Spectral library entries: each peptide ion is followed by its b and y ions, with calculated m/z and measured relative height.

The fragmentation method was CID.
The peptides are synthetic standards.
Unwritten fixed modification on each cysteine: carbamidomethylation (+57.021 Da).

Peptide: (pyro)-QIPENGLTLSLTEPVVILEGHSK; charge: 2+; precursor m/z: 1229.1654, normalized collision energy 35
371.204	1	y3
428.225	6	y4
557.268	7	y5
622.283	3	b6
670.352	19	y6
735.367	1	b7
754.920	1	y14++
783.436	22	y7
811.462	2	y15++
861.985	2	y16++
882.504	11	y8
918.527	2	y17++
947.038	48	y18++
949.499	2	b9
981.573	4	y9
1004.060	1	y19++
1068.581	1	y20++
1078.625	100	y10
1156.113	2	b22++
1173.649	2	y22++
1207.668	32	y11
1308.716	56	y12
1421.800	28	y13
1508.832	61	y14
1621.916	17	y15
1722.964	13	y16
1836.048	1	y17

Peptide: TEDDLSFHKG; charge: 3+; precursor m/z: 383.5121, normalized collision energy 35
171.100	2	y3++
204.134	4	y2
231.098	18	b2
244.634	5	y4++
288.150	8	y5++
341.193	7	y3
344.692	42	y6++
346.124	10	b3
402.206	9	y7++
459.719	100	y8++
461.151	13	b4
473.201	2	b8++
488.262	10	y4
524.241	35	y9++
537.249	3	b9++
574.235	3	b5
575.294	10	y5
688.378	2	y6

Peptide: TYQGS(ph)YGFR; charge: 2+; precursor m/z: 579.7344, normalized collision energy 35
175.119	7	y1
265.118	58	b2
322.187	11	y2
379.209	33	y3
393.177	18	b3
447.679	100	y7++
450.198	8	b4
529.211	29	y8++
542.272	17	y4
709.271	10	y5
766.292	79	y6
780.260	5	b6
837.281	1	b7
894.351	42	y7
984.350	3	b8

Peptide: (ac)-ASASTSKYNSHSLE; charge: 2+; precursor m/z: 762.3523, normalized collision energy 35
261.145	3	y2
272.124	11	b3
348.177	2	y3
359.156	8	b4
425.190	2	y7++
460.204	2	b5
485.235	9	y4
489.238	1	y8++
520.238	2	b10++
532.754	3	y9++
547.236	2	b6
572.267	9	y5
583.278	5	y10++
588.768	35	b11++
626.794	11	y11++
632.284	100	b12++
662.312	14	y12++
675.331	25	b7
686.310	9	y6
688.826	16	b13++
705.828	23	y13++
838.394	8	b8
849.374	19	y7
952.437	12	b9
977.469	13	y8
1039.469	11	b10
1064.501	22	y9
1165.548	12	y10
1176.528	14	b11
1252.580	12	y11
1263.560	2	b12

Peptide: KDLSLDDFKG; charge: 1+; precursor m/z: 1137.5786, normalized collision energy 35
351.203	1	y3
357.213	1	b3
444.245	2	b4
466.230	3	y4
557.329	6	b5
581.257	3	y5
672.356	26	b6
694.341	4	y6
781.373	8	y7
787.383	56	b7
894.457	48	y8
934.452	48	b8
1009.484	20	y9
1062.547	100	b9

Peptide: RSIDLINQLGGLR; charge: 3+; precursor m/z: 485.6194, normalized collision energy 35
175.119	2	y1
258.169	2	y5++
288.203	2	y2
293.171	1	b5++
322.198	3	y6++
345.224	9	y3
349.713	19	b6++
357.224	2	b3
379.219	34	y7++
402.246	100	y4
406.735	12	b7++
435.761	6	y8++
470.764	54	b8++
472.251	6	b4
515.330	29	y5
527.306	63	b9++
555.817	12	b10++
584.328	3	b11++
585.336	25	b5
640.870	7	b12++
643.389	10	y6
698.420	29	b6
757.432	15	y7
812.462	3	b7
940.521	10	b8

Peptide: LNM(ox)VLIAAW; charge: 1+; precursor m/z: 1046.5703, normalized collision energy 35
474.238	3	b4
587.322	12	b5
672.408	5	y6
700.406	22	b6
771.443	29	b7
819.443	5	y7
842.480	100	b8
933.486	2	y8

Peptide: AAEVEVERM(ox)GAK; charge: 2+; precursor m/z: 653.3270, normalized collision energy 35
218.150	4	y2
272.124	36	b3
275.171	9	y3
371.193	22	b4
403.713	7	y7++
422.207	13	y4
442.727	3	b8++
468.234	15	y8++
500.235	33	b5
516.245	4	b9++
517.769	100	y9++
544.756	7	b10++
578.308	80	y5
580.274	11	b11++
582.290	57	y10++
599.304	19	b6
617.808	17	y11++
707.350	43	y6
728.346	21	b7
806.419	60	y7
884.447	27	b8
935.461	59	y8
1031.483	10	b9
1034.530	17	y9
1088.504	9	b10
1159.541	50	b11
1163.573	3	y10

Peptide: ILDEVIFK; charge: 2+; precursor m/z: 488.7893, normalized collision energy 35
147.113	1	y1
227.175	25	b2
294.181	5	y2
342.202	4	b3
375.705	2	y6++
407.265	5	y3
432.247	6	y7++
471.245	19	b4
506.334	4	y4
570.313	3	b5
635.376	5	y5
683.397	4	b6
750.403	100	y6
830.466	2	b7
863.487	12	y7

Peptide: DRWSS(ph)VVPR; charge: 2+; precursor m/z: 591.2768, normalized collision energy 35
175.119	6	y1
272.135	91	b2
273.127	9	b4++
362.673	3	y6++
371.240	21	y3
455.713	3	y7++
458.215	9	b3
470.309	25	y4
504.221	9	b8++
533.763	100	y8++
545.247	6	b4
637.307	5	y5
712.245	4	b5
724.339	4	y6
811.313	3	b6
910.382	74	b7
1007.435	1	b8